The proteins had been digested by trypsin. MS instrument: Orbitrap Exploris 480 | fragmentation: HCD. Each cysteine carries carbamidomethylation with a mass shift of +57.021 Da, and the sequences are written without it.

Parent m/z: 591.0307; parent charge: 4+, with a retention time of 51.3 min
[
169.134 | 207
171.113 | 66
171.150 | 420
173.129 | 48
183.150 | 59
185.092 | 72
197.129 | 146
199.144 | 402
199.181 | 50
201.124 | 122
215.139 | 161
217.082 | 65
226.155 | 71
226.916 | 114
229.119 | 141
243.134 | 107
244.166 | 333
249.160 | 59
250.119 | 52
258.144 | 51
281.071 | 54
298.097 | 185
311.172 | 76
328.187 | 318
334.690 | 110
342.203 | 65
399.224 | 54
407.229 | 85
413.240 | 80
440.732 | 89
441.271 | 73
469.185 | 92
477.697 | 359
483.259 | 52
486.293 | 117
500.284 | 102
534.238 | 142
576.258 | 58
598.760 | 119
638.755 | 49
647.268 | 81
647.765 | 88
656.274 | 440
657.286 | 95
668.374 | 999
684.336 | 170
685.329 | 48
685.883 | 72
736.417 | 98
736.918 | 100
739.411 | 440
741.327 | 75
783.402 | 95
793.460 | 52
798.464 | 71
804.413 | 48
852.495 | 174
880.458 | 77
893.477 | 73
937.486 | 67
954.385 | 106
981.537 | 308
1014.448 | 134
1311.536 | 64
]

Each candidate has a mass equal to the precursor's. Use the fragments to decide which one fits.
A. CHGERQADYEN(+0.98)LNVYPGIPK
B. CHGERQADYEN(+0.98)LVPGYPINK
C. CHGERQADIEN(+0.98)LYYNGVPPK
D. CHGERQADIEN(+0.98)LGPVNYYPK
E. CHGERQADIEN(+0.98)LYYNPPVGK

Result: D, CHGERQADIEN(+0.98)LGPVNYYPK. b and y ion matches: 4 for A, 3 for B, 11 for C, 15 for D and 9 for E.

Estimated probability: 0.99
Peak labels: y2-H2O (226.16); y2 (244.17); b2 (298.10); internal PVN (311.17); y3 (407.23); y7 2+ (440.73); b8-NH3 2+ (469.19); b8 2+ (477.70); b9 2+ (534.24); b10 2+ (598.76); b11-H2O 2+ (647.27); b11-NH3 2+ (647.77); b11 2+ (656.27); y5 (684.34); b13 2+ (741.33); y6 (783.40); y7 (880.46); y8 (937.49); b8 (954.39); b11 (1311.54)